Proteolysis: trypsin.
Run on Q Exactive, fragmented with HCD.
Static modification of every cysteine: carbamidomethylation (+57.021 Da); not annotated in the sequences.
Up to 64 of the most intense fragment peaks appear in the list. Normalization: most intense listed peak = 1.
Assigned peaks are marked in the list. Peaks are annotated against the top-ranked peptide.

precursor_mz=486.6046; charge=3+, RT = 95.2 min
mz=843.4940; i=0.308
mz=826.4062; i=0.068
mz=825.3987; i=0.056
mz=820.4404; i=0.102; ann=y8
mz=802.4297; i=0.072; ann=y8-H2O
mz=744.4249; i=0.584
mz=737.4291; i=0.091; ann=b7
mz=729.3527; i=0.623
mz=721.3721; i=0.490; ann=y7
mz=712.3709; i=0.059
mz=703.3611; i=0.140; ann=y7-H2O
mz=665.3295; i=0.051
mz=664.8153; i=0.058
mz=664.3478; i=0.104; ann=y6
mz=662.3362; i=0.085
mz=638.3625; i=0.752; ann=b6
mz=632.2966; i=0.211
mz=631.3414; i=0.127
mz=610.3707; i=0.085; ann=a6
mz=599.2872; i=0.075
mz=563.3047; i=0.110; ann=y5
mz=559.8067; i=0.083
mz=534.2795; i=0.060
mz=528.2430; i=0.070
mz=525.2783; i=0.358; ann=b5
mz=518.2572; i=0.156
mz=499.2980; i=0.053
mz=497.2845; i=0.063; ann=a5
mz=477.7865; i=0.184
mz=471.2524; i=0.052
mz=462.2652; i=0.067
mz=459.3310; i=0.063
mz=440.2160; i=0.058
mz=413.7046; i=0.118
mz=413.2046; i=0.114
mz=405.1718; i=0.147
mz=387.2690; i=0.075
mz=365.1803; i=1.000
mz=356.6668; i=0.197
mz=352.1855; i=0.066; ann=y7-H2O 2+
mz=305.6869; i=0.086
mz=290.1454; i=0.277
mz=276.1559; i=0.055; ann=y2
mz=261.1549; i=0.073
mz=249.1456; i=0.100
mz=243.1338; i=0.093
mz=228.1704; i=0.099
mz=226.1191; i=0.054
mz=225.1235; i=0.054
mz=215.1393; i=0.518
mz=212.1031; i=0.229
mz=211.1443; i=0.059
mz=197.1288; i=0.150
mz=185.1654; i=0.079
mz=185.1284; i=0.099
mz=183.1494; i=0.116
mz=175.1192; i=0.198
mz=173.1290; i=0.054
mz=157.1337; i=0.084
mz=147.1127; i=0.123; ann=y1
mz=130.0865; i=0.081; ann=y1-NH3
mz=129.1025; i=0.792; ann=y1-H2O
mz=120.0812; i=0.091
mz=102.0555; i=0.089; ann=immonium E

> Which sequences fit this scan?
{"N[Deamidated]GRPVLVGTTSVEK": "fairly confident, 95%"}

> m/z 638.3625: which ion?
The signal at m/z 638.3625 corresponds to b6, namely the first 6 residues (NGRPVL), charge 1+.

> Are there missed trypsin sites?
None were missed.